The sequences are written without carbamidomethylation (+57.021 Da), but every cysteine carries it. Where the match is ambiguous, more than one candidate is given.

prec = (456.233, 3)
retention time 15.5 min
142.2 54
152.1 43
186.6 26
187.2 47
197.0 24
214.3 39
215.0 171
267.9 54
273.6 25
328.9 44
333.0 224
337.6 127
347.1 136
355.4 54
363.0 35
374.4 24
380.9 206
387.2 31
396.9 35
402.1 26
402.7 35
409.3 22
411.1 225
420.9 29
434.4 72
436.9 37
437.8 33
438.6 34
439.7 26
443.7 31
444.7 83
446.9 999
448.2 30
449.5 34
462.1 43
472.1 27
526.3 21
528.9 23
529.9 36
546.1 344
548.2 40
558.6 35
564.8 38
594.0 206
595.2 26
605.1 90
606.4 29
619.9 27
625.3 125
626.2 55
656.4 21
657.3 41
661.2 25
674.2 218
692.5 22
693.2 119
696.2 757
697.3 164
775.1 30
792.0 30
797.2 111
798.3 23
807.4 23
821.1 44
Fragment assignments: 337.6 y6²⁺, 347.1 b6²⁺, 411.1 b7²⁺, 444.7 y8²⁺, 446.9 y4, 546.1 y5, 594.0 b5, 674.2 y6, 693.2 b6
Top candidate: KMGYNVQVENGK (confident)
Calculated mass: 1365.6711 Da
Intensity explained: 42%
Backbone bonds with an ion: 5 of 11
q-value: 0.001
Taxon: Trichococcus patagoniensis
Measured neutral mass: 1365.677 Da

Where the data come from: Derived from Trichococcus patagoniensis. Recorded for this sample: strain: DSM 18806T; material: cells; treatment: growth at 0 °C; extract: French press lysate, in-gel tryptic digest; fraction: gel slice c. Digestion was done with trypsin. Fragment spectra were generated by CID and measured on LTQ Orbitrap. Expect fragment mass errors of up to 0.5 m/z.